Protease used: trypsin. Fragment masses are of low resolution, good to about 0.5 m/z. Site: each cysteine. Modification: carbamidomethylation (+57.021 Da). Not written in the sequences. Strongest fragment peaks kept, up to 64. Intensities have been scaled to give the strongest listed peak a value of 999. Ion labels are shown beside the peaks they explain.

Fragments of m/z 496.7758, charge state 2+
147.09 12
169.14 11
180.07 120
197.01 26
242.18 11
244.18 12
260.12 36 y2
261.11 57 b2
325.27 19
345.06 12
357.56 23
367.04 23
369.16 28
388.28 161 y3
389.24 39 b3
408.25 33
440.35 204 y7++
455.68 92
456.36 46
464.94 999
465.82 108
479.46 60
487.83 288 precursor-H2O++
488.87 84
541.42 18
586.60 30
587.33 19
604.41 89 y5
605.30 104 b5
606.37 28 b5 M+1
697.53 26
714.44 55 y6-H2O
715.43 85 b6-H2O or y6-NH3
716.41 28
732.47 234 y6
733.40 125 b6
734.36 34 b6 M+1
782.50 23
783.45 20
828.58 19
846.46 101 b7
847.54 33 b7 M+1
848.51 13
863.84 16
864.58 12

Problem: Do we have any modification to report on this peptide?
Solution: Yes. To be listed: oxidation on M2.

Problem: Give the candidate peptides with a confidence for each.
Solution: LM[+15.9949]QTDKLK
Confidence in the match: 0.99